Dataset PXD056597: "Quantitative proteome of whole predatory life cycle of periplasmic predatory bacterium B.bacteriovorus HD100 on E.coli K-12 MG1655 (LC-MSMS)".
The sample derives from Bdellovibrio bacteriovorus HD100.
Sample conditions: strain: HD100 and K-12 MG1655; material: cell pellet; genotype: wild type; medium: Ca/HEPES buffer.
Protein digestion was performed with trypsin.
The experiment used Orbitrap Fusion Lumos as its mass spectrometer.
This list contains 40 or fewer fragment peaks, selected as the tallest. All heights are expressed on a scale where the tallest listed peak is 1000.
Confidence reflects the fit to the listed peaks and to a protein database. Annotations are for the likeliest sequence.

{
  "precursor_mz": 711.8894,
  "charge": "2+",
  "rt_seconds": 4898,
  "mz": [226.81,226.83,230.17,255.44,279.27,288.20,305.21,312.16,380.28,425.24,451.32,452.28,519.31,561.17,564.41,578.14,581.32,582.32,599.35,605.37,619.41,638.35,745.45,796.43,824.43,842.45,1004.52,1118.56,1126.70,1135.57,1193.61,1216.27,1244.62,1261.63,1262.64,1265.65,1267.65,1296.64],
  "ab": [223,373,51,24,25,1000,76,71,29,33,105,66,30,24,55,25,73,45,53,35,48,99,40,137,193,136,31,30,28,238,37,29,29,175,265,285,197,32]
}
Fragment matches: y2 288.20, y5 599.35, y7 842.45, b1 452.28, b2 581.32, b3 638.35, b4 824.43, b7 1135.57, y5-NH3 582.32, a4 796.43, internal PVD 312.16, internal PVDI 425.24, cleaved tag 305.21
Proposed sequence: (+304.21)-FEGWPVDIR [high]
Mods: a TMTpro tag on the N-terminus
Precursor mass error: +1.0 ppm
Share of listed intensity explained: 50%
Bond coverage: 5 of 8
From protein: Transcription-repair-coupling factor (mfd, Q6MGN1)
Protein's organism: Bdellovibrio bacteriovorus